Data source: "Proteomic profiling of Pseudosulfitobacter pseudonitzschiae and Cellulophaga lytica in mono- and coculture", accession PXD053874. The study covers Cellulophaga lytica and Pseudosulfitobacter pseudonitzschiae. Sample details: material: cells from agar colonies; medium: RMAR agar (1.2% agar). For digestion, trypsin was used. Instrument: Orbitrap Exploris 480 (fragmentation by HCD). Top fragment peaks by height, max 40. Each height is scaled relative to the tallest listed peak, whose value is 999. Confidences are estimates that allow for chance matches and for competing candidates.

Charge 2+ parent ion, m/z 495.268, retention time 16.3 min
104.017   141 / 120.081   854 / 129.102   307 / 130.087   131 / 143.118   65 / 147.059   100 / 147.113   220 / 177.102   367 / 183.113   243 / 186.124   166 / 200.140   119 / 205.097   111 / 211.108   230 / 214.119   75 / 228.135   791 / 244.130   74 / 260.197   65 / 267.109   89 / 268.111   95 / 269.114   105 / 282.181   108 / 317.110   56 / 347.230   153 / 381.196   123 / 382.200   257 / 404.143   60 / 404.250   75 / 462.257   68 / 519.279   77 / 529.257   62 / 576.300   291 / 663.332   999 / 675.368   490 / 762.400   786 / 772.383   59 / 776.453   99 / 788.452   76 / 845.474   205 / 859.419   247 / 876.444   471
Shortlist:
* LNVSNDSLK	0.99
Modifications: none
Molecular formula: C41H72N12O16
Explained intensity: 57%
Cleavages seen: 8 of 8
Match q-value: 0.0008
Protein: Electron transfer flavoprotein alpha subunit (Celly_1954, F0RD75)
Protein's organism: Cellulophaga lytica
Neutral mass: 988.521 Da
Peptide ends: one end was not made by the enzyme
Annotated peaks:
104.017   141 ? / 120.081   854 ? / 129.102   307 y1-H2O / 130.087   131 y1-NH3 / 143.118   65 ? / 147.059   100 ? / 147.113   220 y1 / 177.102   367 ? / 183.113   243 ? / 186.124   166 internal NV-CO / 200.140   119 a2 / 205.097   111 ? / 211.108   230 b2-NH3 / 214.119   75 internal NV / 228.135   791 b2 / 244.130   74 ? / 260.197   65 y2 / 267.109   89 ? / 268.111   95 ? / 269.114   105 ? / 282.181   108 ? / 317.110   56 internal SND / 347.230   153 y3 / 381.196   123 ? / 382.200   257 ? / 404.143   60 internal SNDS / 404.250   75 ? / 462.257   68 y4 / 519.279   77 ? / 529.257   62 ? / 576.300   291 y5 / 663.332   999 y6 / 675.368   490 ? / 762.400   786 y7 / 772.383   59 ? / 776.453   99 ? / 788.452   76 ? / 845.474   205 ? / 859.419   247 y8-NH3 / 876.444   471 y8